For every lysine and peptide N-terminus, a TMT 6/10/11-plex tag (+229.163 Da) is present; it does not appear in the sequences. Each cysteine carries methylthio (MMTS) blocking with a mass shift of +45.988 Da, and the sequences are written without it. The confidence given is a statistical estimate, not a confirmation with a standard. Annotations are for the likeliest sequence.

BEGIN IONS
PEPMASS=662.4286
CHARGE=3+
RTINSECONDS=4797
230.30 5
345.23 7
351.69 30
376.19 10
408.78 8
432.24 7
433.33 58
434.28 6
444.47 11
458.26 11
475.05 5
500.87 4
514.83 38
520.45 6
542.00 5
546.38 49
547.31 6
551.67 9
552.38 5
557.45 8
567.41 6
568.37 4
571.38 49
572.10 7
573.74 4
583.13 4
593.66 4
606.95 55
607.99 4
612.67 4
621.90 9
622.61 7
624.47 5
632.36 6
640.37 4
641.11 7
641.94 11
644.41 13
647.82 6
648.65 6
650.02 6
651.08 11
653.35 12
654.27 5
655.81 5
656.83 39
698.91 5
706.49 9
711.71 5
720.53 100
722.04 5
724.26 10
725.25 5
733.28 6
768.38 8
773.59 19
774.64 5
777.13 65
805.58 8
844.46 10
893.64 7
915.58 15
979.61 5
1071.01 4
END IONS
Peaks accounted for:
  720.53 b9²⁺
  777.13 b10²⁺
  433.33 y2
  606.95 b7²⁺
  571.38 b6²⁺
  546.38 y3
  656.83 prec-H2O³⁺
  514.83 b5²⁺
  351.69 b2²⁺
  773.59 y5
  915.58 b4
  458.26 b4²⁺
  376.19 y1
  844.46 y6
  805.58 b11²⁺
  408.78 b3²⁺
  434.28 y2 M+1
  547.31 y3 M+1
  774.64 y5 M+1
Interpretation: KDNVLLANLLGK (confidence 0.99)
Elemental formula: C82[13C]12H164N19[15N]3O23
Monoisotopic mass: 1984.2653 Da
Precursor error: -0.7 ppm
From protein: Hemicentin-1 (HMCN1, Q96RW7)
Species: Homo sapiens
Stretches of unproven order: K1-D2, N8-L9

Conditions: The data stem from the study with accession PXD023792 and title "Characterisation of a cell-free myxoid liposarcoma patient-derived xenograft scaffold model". Sample species: Homo sapiens. Sample conditions: material: decellularised tumour scaffold; clinical group: myxoid liposarcoma. The protease here was trypsin. Fragmentation was carried out by CID, with Orbitrap Fusion as the instrument. MS2 resolution: low (0.5 m/z tolerance).